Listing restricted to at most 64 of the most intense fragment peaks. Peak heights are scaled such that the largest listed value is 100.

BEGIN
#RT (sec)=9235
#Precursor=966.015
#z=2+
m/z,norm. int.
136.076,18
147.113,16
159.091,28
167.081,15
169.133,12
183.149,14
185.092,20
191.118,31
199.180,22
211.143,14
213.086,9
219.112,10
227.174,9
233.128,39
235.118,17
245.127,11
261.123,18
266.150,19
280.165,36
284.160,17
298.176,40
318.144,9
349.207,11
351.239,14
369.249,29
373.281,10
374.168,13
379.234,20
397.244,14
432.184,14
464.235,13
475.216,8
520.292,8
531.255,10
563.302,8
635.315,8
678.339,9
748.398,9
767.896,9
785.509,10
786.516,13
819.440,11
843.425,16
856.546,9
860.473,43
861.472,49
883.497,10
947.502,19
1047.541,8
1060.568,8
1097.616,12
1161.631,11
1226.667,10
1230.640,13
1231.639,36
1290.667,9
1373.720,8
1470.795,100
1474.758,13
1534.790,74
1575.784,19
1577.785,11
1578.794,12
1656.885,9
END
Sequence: LPSVPFETIQALDVVM(ox)R (0.99)
Mods: oxidation on M16 | Explained intensity: 45% | Backbone bonds with an ion: 11 of 16 | From protein: Protein argonaute-2 (Ago2, Q8CJG0) | Protein positions: 152-168 | Protein's organism: Mus musculus | Precursor neutral mass: 1930.015 Da | Order not shown by the fragments: L1-P2, P5-F6, V14-R17
Peaks accounted for: a2 = 183.149, b2 = 211.143, int(PSV-H2O) = 266.150, b3-H2O = 280.165, int(PSV) = 284.160, b3 = 298.176, a4 = 369.249, int(PFE) = 374.168, b4-H2O = 379.234, b4 = 397.244, int(PFET) = 475.216, y4 = 520.292, y5 = 635.315, y6 = 748.398, y13++ = 767.896, y7 = 819.440, y8-CH4SO = 883.497, y8 = 947.502, y9 = 1060.568, y10 = 1161.631, y11-CH4SO = 1226.667, y11 = 1290.667, y13-CH4SO = 1470.795, y13 = 1534.790, y15-CH4SO = 1656.885

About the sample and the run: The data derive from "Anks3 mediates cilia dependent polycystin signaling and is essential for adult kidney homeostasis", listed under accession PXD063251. Sample organism: Mus musculus. Experimental condition: strain: Pkd1 flox/flox; Pax8rtTA; TetOCre; material: primary kidney cell culture; extract: anti-Anks3 immunoprecipitate, 75 kDa gel band. The protease here was trypsin. Instrument = Q Exactive Plus.